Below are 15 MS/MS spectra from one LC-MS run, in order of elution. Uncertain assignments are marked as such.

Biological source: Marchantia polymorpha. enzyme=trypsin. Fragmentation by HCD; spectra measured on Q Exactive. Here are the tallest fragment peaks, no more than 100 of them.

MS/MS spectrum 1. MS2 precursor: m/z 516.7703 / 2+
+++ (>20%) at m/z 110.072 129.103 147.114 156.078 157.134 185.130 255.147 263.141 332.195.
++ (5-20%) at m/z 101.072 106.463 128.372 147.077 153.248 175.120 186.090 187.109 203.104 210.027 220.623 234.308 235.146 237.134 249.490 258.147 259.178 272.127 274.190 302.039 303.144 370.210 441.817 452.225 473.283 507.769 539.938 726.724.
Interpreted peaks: nothing assigned
Plausible peptides: unassigned

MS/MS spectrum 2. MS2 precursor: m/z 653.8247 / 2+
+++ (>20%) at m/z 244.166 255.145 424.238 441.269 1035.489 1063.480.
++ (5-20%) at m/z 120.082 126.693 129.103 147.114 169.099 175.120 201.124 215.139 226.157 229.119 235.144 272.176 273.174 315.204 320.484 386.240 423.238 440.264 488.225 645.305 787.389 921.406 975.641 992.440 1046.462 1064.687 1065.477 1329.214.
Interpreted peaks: [(147.114, "y1"), (244.166, "y2"), (315.204, "y3"), (386.240, "y4"), (921.406, "b8"), (992.440, "b9"), (1063.480, "b10"), (129.103, "y1-H2O"), (226.157, "y2-H2O"), (488.225, "b4-NH3"), (1046.462, "b10-NH3"), (1035.489, "a10"), (645.305, "precursor-NH3(2+)"), (169.099, "int(AP)"), (120.082, "imm. F")]
Plausible peptides:
  NSFREGTEAAPK (fairly confident, 85%)

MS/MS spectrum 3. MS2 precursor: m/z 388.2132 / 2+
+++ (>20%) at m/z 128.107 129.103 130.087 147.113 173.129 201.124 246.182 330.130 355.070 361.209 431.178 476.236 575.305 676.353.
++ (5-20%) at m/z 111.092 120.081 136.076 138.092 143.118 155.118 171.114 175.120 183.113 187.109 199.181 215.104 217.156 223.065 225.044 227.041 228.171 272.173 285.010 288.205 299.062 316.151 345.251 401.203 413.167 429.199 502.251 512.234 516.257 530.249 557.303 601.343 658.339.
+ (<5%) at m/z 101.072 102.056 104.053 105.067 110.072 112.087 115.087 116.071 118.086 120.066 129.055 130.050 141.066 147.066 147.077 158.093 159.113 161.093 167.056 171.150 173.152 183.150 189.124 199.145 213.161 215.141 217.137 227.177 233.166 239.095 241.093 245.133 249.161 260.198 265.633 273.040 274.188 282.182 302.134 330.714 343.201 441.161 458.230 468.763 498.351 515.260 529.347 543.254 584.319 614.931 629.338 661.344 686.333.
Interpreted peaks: [(147.113, "y1"), (246.182, "y2"), (361.209, "y3"), (476.236, "y4"), (575.305, "y5"), (676.353, "y6"), (201.124, "b2"), (530.249, "b5"), (129.103, "y1-H2O"), (130.087, "y1-NH3"), (228.171, "y2-H2O"), (343.201, "y3-H2O"), (458.230, "y4-H2O"), (658.339, "y6-H2O"), (183.113, "b2-H2O"), (282.182, "b3-H2O"), (512.234, "b5-H2O"), (173.129, "a2"), (502.251, "a5"), (187.109, "int(VD-CO)"), (215.104, "int(VD)"), (316.151, "int(TVD)"), (330.130, "int(VDD)"), (429.199, "int(VDDV)"), (431.178, "int(TVDD)")]
Plausible peptides:
  VTVDDVK (fairly confident, 95%)

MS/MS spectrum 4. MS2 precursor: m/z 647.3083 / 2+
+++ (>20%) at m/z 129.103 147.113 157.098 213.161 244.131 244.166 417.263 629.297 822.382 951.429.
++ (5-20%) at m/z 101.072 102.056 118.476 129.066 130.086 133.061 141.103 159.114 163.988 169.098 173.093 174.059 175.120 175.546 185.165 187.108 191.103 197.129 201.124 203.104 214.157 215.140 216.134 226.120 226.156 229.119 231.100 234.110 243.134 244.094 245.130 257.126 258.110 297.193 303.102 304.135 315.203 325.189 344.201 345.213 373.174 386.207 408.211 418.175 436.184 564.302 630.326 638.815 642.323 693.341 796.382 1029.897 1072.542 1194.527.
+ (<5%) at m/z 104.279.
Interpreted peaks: [(147.113, "y1"), (408.211, "y4"), (564.302, "y6"), (693.341, "y7"), (822.382, "y8"), (951.429, "y9"), (1194.527, "y12"), (157.098, "b2"), (244.131, "b3"), (130.086, "y1-NH3"), (226.120, "b3-H2O"), (325.189, "b4-H2O"), (129.103, "a2"), (216.134, "a3"), (373.174, "int(GSVE)"), (102.056, "imm. E")]
Plausible peptides:
  VGSVEEEGVSSSK (fairly confident, 90%)

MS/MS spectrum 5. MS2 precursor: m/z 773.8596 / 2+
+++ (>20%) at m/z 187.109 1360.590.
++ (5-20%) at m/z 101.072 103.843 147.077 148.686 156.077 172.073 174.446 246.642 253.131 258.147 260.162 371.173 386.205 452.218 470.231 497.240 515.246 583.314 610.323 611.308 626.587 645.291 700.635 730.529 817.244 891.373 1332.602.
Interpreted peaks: nothing assigned
Plausible peptides: not identified

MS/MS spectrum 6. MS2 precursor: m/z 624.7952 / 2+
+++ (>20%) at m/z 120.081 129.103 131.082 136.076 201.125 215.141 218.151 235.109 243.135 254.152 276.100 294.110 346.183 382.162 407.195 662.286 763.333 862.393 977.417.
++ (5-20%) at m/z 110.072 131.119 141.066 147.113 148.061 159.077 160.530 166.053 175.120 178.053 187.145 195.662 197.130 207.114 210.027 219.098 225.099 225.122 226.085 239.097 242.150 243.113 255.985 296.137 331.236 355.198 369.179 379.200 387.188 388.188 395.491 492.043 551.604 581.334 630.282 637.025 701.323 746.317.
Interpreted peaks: [(175.120, "y1"), (346.183, "y3"), (662.286, "y6"), (763.333, "y7"), (862.393, "y8"), (977.417, "y9"), (159.077, "b2"), (387.188, "b4"), (746.317, "y7-NH3"), (141.066, "b2-H2O"), (254.152, "b3-H2O"), (369.179, "b4-H2O"), (131.082, "a2")]
Plausible peptides:
  GTLDVTSNDGNR (confident, 99%)

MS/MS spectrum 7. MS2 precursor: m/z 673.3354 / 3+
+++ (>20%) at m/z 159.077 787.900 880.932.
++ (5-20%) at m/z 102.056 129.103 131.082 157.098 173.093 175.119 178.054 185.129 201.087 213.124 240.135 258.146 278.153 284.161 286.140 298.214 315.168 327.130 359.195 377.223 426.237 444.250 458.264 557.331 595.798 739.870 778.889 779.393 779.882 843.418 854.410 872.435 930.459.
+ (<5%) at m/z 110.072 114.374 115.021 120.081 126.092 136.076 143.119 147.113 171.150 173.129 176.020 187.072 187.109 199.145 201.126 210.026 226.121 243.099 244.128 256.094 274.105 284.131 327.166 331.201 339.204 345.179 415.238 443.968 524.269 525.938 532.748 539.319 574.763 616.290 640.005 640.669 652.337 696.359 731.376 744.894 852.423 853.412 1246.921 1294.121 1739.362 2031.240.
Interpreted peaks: [(175.119, "y1"), (595.798, "y11(2+)"), (652.337, "y12(2+)"), (787.900, "y15(2+)"), (852.423, "y16(2+)"), (880.932, "y17(2+)"), (930.459, "y18(2+)"), (159.077, "b2"), (258.146, "b3"), (315.168, "b4"), (778.889, "y15-H2O(2+)"), (779.393, "y15-NH3(2+)"), (843.418, "y16-H2O(2+)"), (240.135, "b3-H2O"), (131.082, "a2"), (129.103, "int(VG-CO)"), (157.098, "int(VG)"), (173.093, "int(AE-CO)"), (173.129, "int(SI-CO)"), (187.072, "int(GE)"), (201.087, "int(AE)"), (201.126, "int(SI)"), (286.140, "int(VGE)"), (359.195, "int(ISSA)"), (102.056, "imm. E")]
Plausible peptides:
  SAVGEPSSISSAESANVNRR (fairly confident, 90%)

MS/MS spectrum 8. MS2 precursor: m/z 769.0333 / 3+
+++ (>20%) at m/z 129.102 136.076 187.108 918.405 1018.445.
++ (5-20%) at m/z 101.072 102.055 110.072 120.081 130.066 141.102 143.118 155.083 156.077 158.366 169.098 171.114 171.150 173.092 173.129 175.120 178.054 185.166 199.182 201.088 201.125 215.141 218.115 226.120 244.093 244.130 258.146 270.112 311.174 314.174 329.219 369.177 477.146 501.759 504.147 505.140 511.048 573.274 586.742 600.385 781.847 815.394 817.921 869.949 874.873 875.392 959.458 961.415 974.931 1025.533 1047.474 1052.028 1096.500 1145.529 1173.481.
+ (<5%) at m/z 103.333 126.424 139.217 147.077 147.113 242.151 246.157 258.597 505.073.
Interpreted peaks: [(175.120, "y1"), (781.847, "y12(2+)"), (874.873, "y14(2+)"), (918.405, "y15(2+)"), (974.931, "y16(2+)"), (1018.445, "y17(2+)"), (1096.500, "y19(2+)"), (171.114, "b2"), (143.118, "a2"), (226.120, "int(GVS-H2O)"), (244.130, "int(GVS)"), (258.146, "int(LSG)"), (102.055, "imm. E"), (136.076, "imm. Y")]
Plausible peptides:
  IGVSLSGEYMTVNDEYESRR (fairly confident, 90%)

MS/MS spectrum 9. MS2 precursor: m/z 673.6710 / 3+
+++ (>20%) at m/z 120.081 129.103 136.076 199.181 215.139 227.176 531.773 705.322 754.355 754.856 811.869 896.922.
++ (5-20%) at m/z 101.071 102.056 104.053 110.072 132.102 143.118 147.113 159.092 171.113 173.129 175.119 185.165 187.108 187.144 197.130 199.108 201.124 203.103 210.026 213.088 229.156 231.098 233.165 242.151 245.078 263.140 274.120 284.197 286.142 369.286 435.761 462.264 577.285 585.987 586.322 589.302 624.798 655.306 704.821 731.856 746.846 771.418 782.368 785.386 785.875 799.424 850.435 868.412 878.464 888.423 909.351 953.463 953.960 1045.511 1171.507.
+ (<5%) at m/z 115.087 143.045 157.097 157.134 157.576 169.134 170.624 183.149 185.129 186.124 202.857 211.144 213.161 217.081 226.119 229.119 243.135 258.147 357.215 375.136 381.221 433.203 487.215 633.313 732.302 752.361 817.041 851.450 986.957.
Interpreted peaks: [(175.119, "y1"), (462.264, "y3"), (577.285, "y4"), (531.773, "y9(2+)"), (704.821, "y12(2+)"), (754.355, "y13(2+)"), (811.869, "y14(2+)"), (868.412, "y15(2+)"), (896.922, "y16(2+)"), (953.463, "y17(2+)"), (227.176, "b2"), (284.197, "b3"), (1045.511, "y9-NH3"), (199.181, "a2"), (129.103, "int(VG-CO)"), (143.118, "int(LG-CO)"), (157.097, "int(VG)"), (171.113, "int(LG)"), (185.165, "int(LV-CO)"), (187.144, "int(TL-CO)"), (197.130, "int(TL-H2O)"), (201.124, "int(LD-CO)"), (213.161, "int(LV)"), (215.139, "int(TL)"), (217.081, "int(DT)"), (229.119, "int(LD)"), (286.142, "int(GLD)"), (375.136, "int(DVC(+57.02))"), (104.053, "imm. M"), (705.322, "y12(2+) 13C"), (754.856, "y13(2+) 13C"), (953.960, "y17(2+) 13C")]
Plausible peptides:
  LLGLDVC(+57.02)ADTLVGDDMRR (confident, 99%)

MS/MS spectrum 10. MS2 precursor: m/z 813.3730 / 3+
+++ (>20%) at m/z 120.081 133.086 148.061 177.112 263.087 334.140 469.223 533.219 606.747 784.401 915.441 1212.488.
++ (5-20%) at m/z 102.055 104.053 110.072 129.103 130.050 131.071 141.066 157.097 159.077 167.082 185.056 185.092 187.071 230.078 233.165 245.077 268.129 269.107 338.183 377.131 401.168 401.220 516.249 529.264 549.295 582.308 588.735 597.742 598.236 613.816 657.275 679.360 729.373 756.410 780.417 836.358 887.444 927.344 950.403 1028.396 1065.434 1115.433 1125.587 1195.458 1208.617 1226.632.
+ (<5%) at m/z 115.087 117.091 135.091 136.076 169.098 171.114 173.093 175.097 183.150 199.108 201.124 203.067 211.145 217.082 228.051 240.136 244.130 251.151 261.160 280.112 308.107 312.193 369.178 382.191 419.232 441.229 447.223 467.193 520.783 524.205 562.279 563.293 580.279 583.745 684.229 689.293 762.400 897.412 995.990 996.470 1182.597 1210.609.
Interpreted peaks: nothing assigned
Plausible peptides: no reliable match

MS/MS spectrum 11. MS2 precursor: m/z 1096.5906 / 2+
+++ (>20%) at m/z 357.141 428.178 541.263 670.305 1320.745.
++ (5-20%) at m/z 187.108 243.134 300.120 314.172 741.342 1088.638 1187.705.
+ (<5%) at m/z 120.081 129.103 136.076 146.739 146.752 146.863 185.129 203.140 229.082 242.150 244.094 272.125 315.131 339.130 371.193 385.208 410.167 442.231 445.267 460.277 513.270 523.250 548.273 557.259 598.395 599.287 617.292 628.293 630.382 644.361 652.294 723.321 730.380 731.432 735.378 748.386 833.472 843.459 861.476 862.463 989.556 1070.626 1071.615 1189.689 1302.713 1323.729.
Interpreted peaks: nothing assigned
Plausible peptides: no peptide assigned

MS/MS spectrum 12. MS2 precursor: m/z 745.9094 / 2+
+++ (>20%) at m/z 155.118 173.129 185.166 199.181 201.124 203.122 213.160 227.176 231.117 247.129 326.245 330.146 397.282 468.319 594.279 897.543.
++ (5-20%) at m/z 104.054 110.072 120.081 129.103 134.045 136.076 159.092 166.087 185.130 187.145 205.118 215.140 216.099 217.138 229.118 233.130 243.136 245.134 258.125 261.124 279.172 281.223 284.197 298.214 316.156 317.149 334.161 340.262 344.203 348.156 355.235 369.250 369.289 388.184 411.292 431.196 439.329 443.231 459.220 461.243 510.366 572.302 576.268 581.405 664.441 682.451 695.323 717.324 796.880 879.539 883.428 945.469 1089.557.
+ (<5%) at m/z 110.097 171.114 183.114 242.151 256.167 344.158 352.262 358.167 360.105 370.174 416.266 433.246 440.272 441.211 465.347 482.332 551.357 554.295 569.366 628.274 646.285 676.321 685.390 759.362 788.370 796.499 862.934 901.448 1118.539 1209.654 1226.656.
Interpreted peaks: nothing assigned
Plausible peptides: no reliable match

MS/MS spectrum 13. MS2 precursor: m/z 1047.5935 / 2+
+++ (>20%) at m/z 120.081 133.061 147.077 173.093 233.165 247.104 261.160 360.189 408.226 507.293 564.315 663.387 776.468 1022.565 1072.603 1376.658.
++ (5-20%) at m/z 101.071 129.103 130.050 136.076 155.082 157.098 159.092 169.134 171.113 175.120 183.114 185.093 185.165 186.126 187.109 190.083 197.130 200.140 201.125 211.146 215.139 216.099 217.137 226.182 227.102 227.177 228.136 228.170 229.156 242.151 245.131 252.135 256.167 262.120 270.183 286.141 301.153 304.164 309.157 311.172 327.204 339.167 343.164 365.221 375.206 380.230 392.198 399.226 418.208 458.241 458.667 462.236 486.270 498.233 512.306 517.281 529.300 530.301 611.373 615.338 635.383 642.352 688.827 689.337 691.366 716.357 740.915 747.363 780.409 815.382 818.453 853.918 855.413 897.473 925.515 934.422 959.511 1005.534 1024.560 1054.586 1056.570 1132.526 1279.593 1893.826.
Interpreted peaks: nothing assigned
Plausible peptides: unidentified

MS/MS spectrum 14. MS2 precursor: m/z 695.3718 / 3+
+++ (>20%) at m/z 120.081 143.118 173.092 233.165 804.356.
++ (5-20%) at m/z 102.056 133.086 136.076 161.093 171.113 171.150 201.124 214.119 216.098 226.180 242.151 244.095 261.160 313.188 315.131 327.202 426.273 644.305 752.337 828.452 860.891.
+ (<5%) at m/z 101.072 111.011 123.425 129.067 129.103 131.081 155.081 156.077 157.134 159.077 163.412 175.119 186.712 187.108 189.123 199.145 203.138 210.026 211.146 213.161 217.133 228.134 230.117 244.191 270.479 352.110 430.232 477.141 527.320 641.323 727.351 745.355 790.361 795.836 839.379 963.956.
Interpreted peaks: nothing assigned
Plausible peptides: not identified

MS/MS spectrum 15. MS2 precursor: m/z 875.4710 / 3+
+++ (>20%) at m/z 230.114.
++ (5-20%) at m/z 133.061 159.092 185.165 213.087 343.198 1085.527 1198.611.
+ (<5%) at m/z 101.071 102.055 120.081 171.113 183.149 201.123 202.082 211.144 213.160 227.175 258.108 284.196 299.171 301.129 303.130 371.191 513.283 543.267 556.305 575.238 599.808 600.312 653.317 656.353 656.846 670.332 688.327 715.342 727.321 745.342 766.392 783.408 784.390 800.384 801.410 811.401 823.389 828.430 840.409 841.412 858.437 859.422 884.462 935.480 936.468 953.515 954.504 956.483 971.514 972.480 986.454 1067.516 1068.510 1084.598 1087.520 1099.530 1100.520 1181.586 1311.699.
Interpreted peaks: nothing assigned
Plausible peptides: no confident match